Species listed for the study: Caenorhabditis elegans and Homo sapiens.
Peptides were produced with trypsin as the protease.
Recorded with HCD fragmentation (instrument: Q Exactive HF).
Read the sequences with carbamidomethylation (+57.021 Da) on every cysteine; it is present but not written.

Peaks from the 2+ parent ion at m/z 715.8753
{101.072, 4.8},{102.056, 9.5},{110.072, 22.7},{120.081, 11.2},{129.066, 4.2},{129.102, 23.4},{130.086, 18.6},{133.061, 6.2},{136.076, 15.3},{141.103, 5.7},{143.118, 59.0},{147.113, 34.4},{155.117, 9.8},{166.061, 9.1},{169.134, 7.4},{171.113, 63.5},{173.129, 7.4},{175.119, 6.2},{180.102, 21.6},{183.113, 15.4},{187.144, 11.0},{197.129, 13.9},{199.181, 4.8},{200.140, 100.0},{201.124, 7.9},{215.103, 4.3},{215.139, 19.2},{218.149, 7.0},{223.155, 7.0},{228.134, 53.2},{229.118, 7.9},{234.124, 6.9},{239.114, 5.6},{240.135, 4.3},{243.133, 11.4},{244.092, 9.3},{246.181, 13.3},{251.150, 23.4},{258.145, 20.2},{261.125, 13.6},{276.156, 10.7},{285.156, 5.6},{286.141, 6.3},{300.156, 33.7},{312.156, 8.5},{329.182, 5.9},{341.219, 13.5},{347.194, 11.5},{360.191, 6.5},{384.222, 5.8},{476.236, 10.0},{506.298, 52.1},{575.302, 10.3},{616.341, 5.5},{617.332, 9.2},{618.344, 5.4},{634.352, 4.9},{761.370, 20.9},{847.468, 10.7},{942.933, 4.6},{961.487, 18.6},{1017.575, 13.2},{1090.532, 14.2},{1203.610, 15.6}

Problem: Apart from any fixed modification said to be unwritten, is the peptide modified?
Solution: No reportable modification.

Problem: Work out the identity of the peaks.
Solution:
| m/z | ion |
|---|---|
| 147.113 | y1 +K |
| 218.149 | y2 +A |
| 347.194 | y3 +E |
| 476.236 | y4 +E |
| 575.302 | y5 +V |
| 761.370 | y7 +GE |
| 961.487 | y9 +SI |
| 1090.532 | y10 +E |
| 1203.610 | y11 +L |
| 228.134 | b2 +NI |
| 341.219 | b3 +L |
| 129.102 | y1-H2O |
| 130.086 | y1-NH3 |
| 201.124 | y2-NH3 |
| 329.182 | y3-H2O |
| 200.140 | a2 |
| 240.135 | internal SIG-H2O |
| 258.145 | internal SIG |
| 286.141 | internal GEV |
| 102.056 | E immonium |

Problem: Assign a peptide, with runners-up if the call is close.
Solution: NILESIGEVEEAK - 0.99
Likely co-fragmented peptide: AVELGLNVQPYVK [z=2] - b2 171.113, y2 246.181, b3 300.156, y4 506.298, y5 634.352, y7 847.468, y9 1017.575